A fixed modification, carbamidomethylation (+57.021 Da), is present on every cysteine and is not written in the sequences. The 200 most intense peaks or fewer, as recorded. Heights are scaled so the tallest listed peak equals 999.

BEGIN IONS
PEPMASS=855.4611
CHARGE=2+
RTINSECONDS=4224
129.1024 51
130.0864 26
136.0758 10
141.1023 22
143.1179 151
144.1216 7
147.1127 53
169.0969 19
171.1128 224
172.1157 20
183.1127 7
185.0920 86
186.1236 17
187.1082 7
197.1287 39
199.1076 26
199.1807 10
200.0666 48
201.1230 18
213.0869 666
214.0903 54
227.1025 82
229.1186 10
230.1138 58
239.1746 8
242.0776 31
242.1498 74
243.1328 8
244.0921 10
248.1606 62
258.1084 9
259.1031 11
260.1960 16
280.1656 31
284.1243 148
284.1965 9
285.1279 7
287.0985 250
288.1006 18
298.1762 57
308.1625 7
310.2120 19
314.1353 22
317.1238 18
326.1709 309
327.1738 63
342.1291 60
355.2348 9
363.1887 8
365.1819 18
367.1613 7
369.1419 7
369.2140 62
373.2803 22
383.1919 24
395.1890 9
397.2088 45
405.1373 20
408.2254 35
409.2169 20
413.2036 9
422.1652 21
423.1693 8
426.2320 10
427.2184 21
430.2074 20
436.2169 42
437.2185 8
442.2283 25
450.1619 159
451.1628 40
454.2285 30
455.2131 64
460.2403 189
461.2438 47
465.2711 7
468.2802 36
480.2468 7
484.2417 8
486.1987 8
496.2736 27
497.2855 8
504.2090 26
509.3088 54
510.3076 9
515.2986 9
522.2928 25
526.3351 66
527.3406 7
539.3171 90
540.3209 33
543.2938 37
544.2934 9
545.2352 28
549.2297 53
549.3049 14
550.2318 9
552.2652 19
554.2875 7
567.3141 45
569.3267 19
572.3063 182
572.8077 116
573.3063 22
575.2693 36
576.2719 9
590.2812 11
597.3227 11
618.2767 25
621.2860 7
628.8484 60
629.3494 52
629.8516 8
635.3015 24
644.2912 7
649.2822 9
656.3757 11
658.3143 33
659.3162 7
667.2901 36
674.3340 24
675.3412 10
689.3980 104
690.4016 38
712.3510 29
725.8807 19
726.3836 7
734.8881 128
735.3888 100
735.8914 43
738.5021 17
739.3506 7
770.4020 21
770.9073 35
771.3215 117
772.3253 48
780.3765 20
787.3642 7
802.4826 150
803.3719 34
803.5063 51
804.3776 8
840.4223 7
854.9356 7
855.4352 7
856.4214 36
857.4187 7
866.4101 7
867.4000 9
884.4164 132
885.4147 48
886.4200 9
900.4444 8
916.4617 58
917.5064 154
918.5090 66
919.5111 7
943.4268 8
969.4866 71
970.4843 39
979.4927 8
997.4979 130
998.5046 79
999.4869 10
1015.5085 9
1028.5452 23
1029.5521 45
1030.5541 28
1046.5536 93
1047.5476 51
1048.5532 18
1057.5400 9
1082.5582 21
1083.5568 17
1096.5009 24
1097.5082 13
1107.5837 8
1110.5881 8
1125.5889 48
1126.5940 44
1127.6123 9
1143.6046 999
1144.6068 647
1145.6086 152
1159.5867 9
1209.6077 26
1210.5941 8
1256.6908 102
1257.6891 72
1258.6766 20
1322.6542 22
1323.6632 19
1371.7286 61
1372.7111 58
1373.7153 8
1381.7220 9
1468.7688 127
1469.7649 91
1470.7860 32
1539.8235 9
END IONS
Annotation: 147.1127 -> y(1) | 260.1960 -> y(2) | 373.2803 -> y(3) | 526.3351 -> y(4) | 689.3980 -> y(5) | 802.4826 -> y(6) | 917.5064 -> y(7) | 1046.5536 -> y(8) | 1143.6046 -> y(9) | 572.3063 -> y(9)++ | 1256.6908 -> y(10) | 628.8484 -> y(10)++ | 1468.7688 -> y(12) | 734.8881 -> y(12)++ | 770.4020 -> y(13)++ | 171.1128 -> b(2) | 242.1498 -> b(3) | 454.2285 -> b(5) | 567.3141 -> b(6) | 129.1024 -> y(1)-H2O | 130.0864 -> y(1)-NH3 | 509.3088 -> y(4)-NH3 | 1028.5452 -> y(8)-H2O | 1125.5889 -> y(9)-H2O | 725.8807 -> y(12)-H2O++ | 436.2169 -> b(5)-H2O | 549.3049 -> b(6)-H2O | 143.1179 -> a(2) | 426.2320 -> a(5) | 539.3171 -> a(6) | 141.1023 -> int AP-CO | 169.0969 -> int AP | 185.0920 -> int PD-CO | 199.1076 -> int PE-CO | 201.1230 -> int DL-CO | 213.0869 -> int PD | 227.1025 -> int PE | 229.1186 -> int DL | 284.1243 -> int APD | 317.1238 -> int YH[Oxidation] | 326.1709 -> int PDL | 342.1291 -> int PED | 397.2088 -> int LAPD | 430.2074 -> int LYH[Oxidation] | 455.2131 -> int DLPE | 543.2938 -> int LYH[Oxidation]L | 545.2352 -> int DLYH[Oxidation] | 552.2652 -> int PDLPE | 618.2767 -> int PEDLY | 667.2901 -> int PDLPED | 136.0758 -> Imm-Y | 144.1216 -> a(2) 13C | 172.1157 -> b(2) 13C | 214.0903 -> int PD 13C | 285.1279 -> int APD 13C | 327.1738 -> int PDL 13C | 437.2185 -> b(5)-H2O 13C | 510.3076 -> y(4)-NH3 13C | 527.3406 -> y(4) 13C | 540.3209 -> a(6) 13C | 544.2934 -> int LYH[Oxidation]L 13C | 572.8077 -> y(9)++ 13C | 573.3063 -> y(9)++ 13C2 | 629.3494 -> y(10)++ 13C | 629.8516 -> y(10)++ 13C2 | 690.4016 -> y(5) 13C | 726.3836 -> y(12)-H2O++ 13C | 735.3888 -> y(12)++ 13C | 735.8914 -> y(12)++ 13C2 | 770.9073 -> y(13)++ 13C | 918.5090 -> y(7) 13C | 919.5111 -> y(7) 13C2 | 1047.5476 -> y(8) 13C | 1048.5532 -> y(8) 13C2 | 1126.5940 -> y(9)-H2O 13C | 1144.6068 -> y(9) 13C | 1145.6086 -> y(9) 13C2 | 1257.6891 -> y(10) 13C | 1469.7649 -> y(12) 13C
Candidate sequences:
* GLAPDLPEDLYH[Oxidation]LIK | 90%
Modifications: oxidation on H12
Calculated mass: 1708.9036 Da
Species: Homo sapiens
Residues whose order the peaks leave open: G1-L2, P4-D5

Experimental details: Sample source (organism): Homo sapiens. Experimental condition: strain: HEK293T; material: cells; treatment: paclitaxel (mitotic arrest); time: mitosis; medium: DMEM with 10% fetal bovine serum; extract: anti-FLAG immunoprecipitation, in-gel digest. Proteins were cut into peptides with trypsin. The measurements used Q Exactive HF as the mass spectrometer and HCD for fragmentation.